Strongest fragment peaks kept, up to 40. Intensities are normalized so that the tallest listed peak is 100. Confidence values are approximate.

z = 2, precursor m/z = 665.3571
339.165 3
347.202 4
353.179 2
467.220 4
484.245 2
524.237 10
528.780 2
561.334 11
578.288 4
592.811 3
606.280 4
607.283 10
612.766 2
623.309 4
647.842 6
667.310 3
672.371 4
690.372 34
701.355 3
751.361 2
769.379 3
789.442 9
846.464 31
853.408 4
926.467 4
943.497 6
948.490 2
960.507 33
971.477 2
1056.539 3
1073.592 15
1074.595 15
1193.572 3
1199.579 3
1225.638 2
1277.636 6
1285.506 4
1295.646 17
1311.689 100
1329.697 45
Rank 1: QQINGVETIATR
Posterior probability: 99%
PTMs: none; Monoisotopic mass: 1328.7048 Da; Explained intensity: 53%; Cleavages seen: 7 of 11; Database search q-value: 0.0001; Protein match: Proteasome assembly chaperone 3 (PDIGIT_LOCUS6780, A0A9W4UEW1); Residues the ladder does not order: T8-I9, A10-R12
Labelled peaks: [(347.20, "y3"), (561.33, "y5"), (690.37, "y6"), (789.44, "y7"), (846.46, "y8"), (960.51, "y9"), (1073.59, "y10"), (484.25, "b4"), (769.38, "b7"), (672.37, "y6-H2O"), (528.78, "y10-NH3 2+"), (592.81, "y11-NH3 2+"), (353.18, "b3-NH3"), (467.22, "b4-NH3"), (623.31, "b6-NH3"), (853.41, "b8-NH3"), (1329.70, "precursor"), (1074.60, "y10 isotope")]

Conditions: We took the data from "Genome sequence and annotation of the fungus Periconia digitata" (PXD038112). The sample under study is from Periconia digitata. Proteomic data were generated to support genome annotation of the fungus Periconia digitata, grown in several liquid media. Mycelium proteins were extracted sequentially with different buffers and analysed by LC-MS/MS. Recorded for this sample: strain: Y3 (CNCM I-4278); material: mycelium. Proteins were digested with trypsin. Acquisition was done on timsTOF Pro.